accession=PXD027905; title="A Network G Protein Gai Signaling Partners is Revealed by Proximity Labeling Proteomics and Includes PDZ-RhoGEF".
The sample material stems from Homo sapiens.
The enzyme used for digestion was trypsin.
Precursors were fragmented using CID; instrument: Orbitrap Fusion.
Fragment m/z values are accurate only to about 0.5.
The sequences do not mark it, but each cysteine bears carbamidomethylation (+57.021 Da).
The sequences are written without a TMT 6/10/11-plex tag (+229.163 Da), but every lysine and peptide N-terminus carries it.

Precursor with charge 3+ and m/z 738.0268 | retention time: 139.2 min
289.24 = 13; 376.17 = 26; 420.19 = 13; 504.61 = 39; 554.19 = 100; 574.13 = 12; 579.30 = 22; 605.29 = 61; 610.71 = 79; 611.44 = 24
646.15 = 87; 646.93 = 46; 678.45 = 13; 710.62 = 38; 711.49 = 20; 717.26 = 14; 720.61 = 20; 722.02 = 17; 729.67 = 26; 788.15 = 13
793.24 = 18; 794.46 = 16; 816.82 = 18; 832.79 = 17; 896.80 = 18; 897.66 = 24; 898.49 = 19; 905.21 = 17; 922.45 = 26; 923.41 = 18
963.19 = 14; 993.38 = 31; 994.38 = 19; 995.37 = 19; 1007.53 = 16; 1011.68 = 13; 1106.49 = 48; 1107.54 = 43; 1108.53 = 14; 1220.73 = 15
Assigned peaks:
y2: 289.24
y3: 420.19
y9++ or b8++: 554.19
b9++: 610.71
b10++: 646.15
y5: 678.45
b11++: 710.62
y12++: 717.26
y6: 793.24
b13++: 832.79
b14++: 896.80
y7: 922.45
y7 isotope: 923.41
y8: 993.38
y8 isotope: 994.38
b7: 1007.53
y9 or b8: 1106.49
Top hit: ALSDYDLVLAEDEEMNR (99%)
Mods: only the fixed ones | Formula: C91[13C]4H151N22[15N]O35S | Theoretical neutral mass: 2211.0568 Da | Share of listed intensity explained: 51% | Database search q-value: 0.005 | Peptide ends: one end was not made by the enzyme | Residues whose order the peaks leave open: A1-Y5, D6-L7, V8-L9, N16-R17